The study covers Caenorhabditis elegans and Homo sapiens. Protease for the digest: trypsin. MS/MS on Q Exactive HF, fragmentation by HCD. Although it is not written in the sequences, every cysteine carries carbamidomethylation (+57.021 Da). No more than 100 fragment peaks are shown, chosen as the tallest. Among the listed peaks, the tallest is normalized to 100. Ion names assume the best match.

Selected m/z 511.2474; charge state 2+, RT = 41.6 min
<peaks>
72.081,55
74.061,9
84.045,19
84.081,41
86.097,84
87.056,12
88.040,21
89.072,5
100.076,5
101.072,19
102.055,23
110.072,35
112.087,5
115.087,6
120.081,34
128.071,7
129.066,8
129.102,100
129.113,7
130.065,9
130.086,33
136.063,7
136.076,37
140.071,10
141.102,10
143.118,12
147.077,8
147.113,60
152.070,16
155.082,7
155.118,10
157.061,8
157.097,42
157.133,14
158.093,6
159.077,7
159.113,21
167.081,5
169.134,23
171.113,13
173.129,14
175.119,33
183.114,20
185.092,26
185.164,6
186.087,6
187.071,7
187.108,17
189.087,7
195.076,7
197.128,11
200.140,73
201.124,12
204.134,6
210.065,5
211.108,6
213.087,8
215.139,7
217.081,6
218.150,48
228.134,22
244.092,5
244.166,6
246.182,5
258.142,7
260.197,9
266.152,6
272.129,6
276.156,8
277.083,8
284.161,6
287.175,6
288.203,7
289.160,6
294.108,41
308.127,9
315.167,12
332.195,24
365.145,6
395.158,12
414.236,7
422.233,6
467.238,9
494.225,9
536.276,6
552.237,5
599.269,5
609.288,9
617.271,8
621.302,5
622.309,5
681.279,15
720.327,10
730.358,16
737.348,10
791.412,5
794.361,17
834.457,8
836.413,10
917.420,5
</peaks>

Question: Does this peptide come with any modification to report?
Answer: Yes, this peptide has oxidation on M5.

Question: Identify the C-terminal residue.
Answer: The residue is lysine (K).

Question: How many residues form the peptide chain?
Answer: The peptide has 8 residues.

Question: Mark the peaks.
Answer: 147.113 (y1 +K); 276.156 (y2 +E); 552.237 (y4 +M(ox)E); 681.279 (y5 +E); 794.361 (y6 +I); 228.134 (b2 +NL); 129.102 (y1-H2O); 130.086 (y1-NH3); 258.142 (y2-H2O); 211.108 (b2-NH3); 87.056 (a1); 200.140 (a2); 84.045 (immonium E-H2O); 84.081 (immonium K-NH3); 86.097 (immonium L/I); 102.055 (immonium E)

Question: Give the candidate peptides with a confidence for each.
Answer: NLIEM(ox)EEK - high

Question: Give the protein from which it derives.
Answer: arginine kinase (argk-1, O45518, Caenorhabditis elegans), residues 363 to 370.